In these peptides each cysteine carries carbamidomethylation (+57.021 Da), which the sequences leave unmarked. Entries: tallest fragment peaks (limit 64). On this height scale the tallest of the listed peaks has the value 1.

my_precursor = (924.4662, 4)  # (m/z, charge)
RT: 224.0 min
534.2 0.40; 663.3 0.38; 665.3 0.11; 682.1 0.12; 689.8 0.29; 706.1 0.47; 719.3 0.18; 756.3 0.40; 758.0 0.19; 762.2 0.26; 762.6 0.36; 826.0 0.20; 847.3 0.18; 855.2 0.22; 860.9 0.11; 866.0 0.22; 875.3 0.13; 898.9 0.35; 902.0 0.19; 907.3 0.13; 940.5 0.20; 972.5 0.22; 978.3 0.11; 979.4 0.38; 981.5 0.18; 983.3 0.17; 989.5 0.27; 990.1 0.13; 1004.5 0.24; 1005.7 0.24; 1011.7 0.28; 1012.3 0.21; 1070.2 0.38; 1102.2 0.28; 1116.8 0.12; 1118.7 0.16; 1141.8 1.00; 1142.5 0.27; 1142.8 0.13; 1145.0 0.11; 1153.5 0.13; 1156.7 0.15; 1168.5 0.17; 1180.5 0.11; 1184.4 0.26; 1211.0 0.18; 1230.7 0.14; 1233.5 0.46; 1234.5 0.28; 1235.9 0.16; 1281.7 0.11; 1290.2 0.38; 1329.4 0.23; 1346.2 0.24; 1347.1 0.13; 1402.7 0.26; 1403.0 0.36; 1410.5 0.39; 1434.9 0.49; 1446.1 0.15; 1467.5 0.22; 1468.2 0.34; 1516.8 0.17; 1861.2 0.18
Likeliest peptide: QVGVPYIIVFLNKCDMVDDEELLELVEMEVR
Probability correct: 90%
Could also be: n/a
Calculated monoisotopic mass: 3693.8344 Da | Error: +0.4 ppm | Matched intensity: 26% | Cleavages seen: 10 of 30 | From protein: Elongation factor Tu (tufA, P0A6N3) | Location: 125-155 | Precursor neutral mass: 3693.836 Da
Explained peaks:
534.2	y4
663.3	y5
762.6	y6
875.3	y7
1004.5	y8
1230.7	y10
1290.2	y21++
1156.7	y29+++
989.5	b17++
1168.5	b20++
1346.2	b23++
1410.5	b24++
1467.5	b25++
1516.8	b26++
1233.5	y20++ or b21++

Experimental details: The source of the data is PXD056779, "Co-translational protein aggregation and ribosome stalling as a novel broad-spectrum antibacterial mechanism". The sample comes from Escherichia coli. Sample conditions: material: cells. Proteolysis was carried out with trypsin. Mass spectrometer used: LTQ Orbitrap Elite. Low-resolution MS/MS; allow 0.5 m/z on fragment masses.